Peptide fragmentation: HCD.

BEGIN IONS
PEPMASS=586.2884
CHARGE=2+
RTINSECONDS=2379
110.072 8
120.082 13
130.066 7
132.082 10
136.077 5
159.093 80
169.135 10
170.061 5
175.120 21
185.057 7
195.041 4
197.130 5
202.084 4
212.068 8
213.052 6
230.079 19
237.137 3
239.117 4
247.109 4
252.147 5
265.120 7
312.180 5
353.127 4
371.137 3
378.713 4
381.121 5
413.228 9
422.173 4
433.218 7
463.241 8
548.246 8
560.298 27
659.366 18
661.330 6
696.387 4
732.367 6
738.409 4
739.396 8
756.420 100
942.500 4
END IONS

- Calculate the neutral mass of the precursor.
  A neutral mass of 1170.562 Da follows from (m/z − 1.00728) × 2.

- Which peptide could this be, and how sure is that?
  1. DNWPVFTHR [99%]

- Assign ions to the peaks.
  - 110.07: imm(H)
- 120.08: imm(F)
- 159.09: imm(W)
- 169.14: internal PV-CO
- 175.12: y1
- 197.13: internal PV
- 202.08: a2
- 212.07: b2-H2O
- 213.05: b2-NH3
- 230.08: b2
- 239.12: internal TH
- 312.18: y2
- 378.71: y6++
- 413.23: y3
- 463.24: y7-NH3++
- 560.30: y4
- 659.37: y5
- 738.41: y6-H2O
- 739.40: y6-NH3
- 756.42: y6
- 942.50: y7

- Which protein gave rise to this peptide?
  Cadherin-5 (CDH5, P33151), residues 146 to 154.

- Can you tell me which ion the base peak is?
  The signal at m/z 756.420 corresponds to y6, namely the last 6 residues (PVFTHR), charge 1+.